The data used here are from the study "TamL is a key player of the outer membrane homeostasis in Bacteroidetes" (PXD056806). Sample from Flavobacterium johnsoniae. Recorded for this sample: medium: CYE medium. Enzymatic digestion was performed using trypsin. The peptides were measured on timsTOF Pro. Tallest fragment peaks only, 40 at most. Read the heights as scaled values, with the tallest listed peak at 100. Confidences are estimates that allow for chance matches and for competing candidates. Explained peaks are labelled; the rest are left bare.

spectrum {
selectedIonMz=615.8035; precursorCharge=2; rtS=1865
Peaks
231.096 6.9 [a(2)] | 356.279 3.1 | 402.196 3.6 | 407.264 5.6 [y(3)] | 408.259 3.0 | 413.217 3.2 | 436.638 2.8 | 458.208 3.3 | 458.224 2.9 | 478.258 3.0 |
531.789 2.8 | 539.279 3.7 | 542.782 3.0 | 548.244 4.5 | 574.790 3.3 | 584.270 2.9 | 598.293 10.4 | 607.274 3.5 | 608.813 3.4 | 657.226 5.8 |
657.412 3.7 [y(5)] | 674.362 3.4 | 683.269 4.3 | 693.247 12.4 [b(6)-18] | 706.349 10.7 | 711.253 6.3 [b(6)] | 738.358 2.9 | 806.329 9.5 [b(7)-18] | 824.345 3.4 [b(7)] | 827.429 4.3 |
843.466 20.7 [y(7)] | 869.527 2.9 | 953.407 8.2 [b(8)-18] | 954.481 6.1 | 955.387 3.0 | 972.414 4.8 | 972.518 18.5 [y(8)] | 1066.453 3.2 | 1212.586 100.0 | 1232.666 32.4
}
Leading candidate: EEEGEHIFIK, 0.99
Chemical formula: C55H83N13O19
Precursor error: -0.3 ppm
Matched intensity: 28%
Backbone bonds with an ion: 5 of 9
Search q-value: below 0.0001
Order taken from the database: G4-E5, F8-K10